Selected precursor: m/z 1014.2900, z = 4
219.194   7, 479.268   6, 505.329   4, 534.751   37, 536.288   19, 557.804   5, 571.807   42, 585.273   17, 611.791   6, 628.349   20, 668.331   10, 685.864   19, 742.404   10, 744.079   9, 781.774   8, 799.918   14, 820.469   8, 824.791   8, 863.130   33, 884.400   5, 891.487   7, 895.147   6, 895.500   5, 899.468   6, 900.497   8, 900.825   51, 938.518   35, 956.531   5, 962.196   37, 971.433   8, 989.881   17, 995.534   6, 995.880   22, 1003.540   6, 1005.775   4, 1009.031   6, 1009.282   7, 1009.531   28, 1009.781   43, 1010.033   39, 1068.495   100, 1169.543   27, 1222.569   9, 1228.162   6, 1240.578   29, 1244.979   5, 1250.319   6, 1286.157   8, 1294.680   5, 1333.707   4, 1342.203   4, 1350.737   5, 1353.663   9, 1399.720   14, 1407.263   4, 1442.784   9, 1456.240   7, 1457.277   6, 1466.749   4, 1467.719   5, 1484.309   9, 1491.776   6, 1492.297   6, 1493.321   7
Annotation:
668.331 y6
884.400 y8
971.433 y9
1068.495 y10
534.751 y10 2+
1169.543 y11
585.273 y11 2+
1240.578 y12
1353.663 y13
1466.749 y14
1228.162 y20 2+
1342.203 y22 2+
895.147 y22 3+
1399.720 y23 2+
1491.776 y25 2+
505.329 b2
820.469 b5
479.268 b6 2+
536.288 b7 2+
571.807 b8 2+
628.349 b9 2+
685.864 b10 2+
742.404 b11 2+
799.918 b12 2+
899.468 b14 2+
744.079 b15 3+
781.774 b16 3+
824.791 b17 3+
863.130 b18 3+
1350.737 b19 2+
900.825 b19 3+
1407.263 b20 2+
938.518 b20 3+
1442.784 b21 2+
962.196 b21 3+
1493.321 b22 2+
995.880 b22 3+
1222.569 y12-H2O
611.791 y12-H2O 2+
1333.707 y22-NH3 2+
1484.309 b22-H2O 2+
1009.531 p-H2O 4+
1009.781 p-NH3 4+
1010.033 p-NH3 4+ M+1
Best match: [+304.2054]-TVVTDHNAIDLDQAK[+304.2054]IEDLLATPSTDTFSSAR picked at isotope +1
Estimated confidence: 99%
Mods: an iTRAQ 8-plex tag on the N-terminus and an iTRAQ 8-plex tag on K15
Formula: C161[13C]14H286N46[15N]2O61
Cleavages seen: 21 of 31
Protein match: Iron starvation induced protein (ISIP2A, B7FYL2)
Position in protein: 37-68
Precursor neutral mass: 4053.131 Da (M+1 peak)
Order not shown by the fragments: T1-V2, V3-D5, Q13-A14, T25-D26, T27-R32

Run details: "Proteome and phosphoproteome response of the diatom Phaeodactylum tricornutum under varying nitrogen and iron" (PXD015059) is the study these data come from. Species sampled: Phaeodactylum tricornutum. Trypsin digestion, iTRAQ 8-plex labelling, fractionation, IMAC phosphopeptide enrichment for phospho runs, LC-MS/MS on LTQ Orbitrap Velos or Velos Pro. Protein cleavage by trypsin. MS instrument: LTQ Orbitrap Velos.